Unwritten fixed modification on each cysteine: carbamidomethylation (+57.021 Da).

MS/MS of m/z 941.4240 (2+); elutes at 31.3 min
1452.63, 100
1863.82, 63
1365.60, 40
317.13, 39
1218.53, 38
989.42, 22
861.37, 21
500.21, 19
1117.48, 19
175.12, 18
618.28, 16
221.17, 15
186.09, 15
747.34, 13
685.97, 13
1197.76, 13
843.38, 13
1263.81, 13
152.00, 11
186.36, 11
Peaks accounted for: 175.12 y1; 618.28 y5; 861.37 y7; 989.42 y8; 1117.48 y9; 1218.53 y10; 1365.60 y11; 1452.63 y12; 186.09 b2; 317.13 b3; 500.21 b5-NH3
Best match: QGMISFTQQNEQEADR [0.99]
Formula: C76H120N24O30S
Calculated mass: 1880.8323 Da
Precursor error: +0.6 ppm
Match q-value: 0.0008
Order taken from the database: Q1-G2, N10-E11, Q12-D15

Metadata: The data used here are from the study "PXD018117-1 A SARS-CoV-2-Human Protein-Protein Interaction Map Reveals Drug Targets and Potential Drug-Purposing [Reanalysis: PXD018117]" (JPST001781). Affinity-purification mass spectrometry was used to map physical interactions between 26 SARS-CoV-2 proteins, used as baits, and human host proteins in cultured human cells, to find druggable host factors. Digestion was done with trypsin. The mass spectrometer used for acquisition was Q Exactive Plus.